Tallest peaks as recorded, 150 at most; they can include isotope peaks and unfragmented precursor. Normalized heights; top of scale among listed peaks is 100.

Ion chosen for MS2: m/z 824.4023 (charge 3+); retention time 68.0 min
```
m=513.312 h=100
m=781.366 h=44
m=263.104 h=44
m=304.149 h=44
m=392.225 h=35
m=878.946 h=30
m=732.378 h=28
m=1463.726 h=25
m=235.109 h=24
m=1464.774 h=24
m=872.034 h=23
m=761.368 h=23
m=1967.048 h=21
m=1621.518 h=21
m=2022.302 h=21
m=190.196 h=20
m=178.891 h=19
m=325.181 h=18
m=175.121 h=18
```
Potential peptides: {"FDASFFGVHPK[Acetyl]QAHTMDPQLR": "very likely"}
Calculated mass: 2470.1852 Da
Share of listed intensity explained: 46%
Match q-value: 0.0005
Taxon: Homo sapiens
Residues the ladder does not order: F1-D2, A3-F6, G7-H9, P10-D17, P18-L20
Peak labels: 175.121 y1; 235.109 a2; 263.104 b2; 513.312 y4; 732.378 y12^2+; 878.946 y15^2+; 1463.726 y12

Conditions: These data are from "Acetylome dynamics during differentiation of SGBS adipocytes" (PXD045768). Species: Homo sapiens. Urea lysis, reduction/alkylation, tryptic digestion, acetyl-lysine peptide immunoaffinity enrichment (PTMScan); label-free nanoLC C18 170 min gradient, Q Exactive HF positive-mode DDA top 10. Sample conditions: strain: SGBS; material: differentiating adipocytes (cells); treatment: adipogenic differentiation; extract: acetyl-lysine immunoaffinity enriched peptides. Protein cleavage by trypsin. The instrument in this experiment was Q Exactive HF.